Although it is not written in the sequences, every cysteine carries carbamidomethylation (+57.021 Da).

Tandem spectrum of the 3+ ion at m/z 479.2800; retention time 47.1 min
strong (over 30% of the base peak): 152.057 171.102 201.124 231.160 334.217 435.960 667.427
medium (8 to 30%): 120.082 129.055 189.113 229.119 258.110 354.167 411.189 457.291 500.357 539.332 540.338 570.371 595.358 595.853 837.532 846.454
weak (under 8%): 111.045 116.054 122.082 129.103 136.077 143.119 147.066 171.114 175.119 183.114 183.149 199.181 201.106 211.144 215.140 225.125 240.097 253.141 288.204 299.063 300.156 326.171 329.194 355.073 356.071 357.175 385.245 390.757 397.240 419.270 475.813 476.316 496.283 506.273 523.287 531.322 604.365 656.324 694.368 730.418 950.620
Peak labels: 457.291 y4, 570.371 y5 +L, 667.427 y6 +P, 334.217 y6^2+, 390.757 y7^2+ +I, 837.532 y8 +G, 419.270 y8^2+, 950.620 y9 +I, 475.813 y9^2+, 540.338 y10^2+ +E, 604.365 y11^2+ +Q, 229.119 b2 +DL, 357.175 b3 +Q, 656.324 b6 +EIG, 129.103 y1-18, 531.322 y10-18^2+, 595.358 y11-18^2+, 595.853 y11-17^2+, 201.124 a2, 143.119 internal IG-28, 171.114 internal IG, 183.149 internal IP-28, 211.144 internal IP, 240.097 internal QE-18, 258.110 internal QE, 300.156 internal EIG, 476.316 y9^2+ 13C
Best candidate: DLQEIGIPLGPRK (0.99)
Monoisotopic mass: 1434.8195 Da | Share of listed intensity explained: 52% | Species: Homo sapiens | Order not shown by the fragments: D1-L2, G10-K13

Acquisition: The sample comes from Homo sapiens. Proteolytic enzyme: trypsin. Spectra were acquired by HCD fragmentation.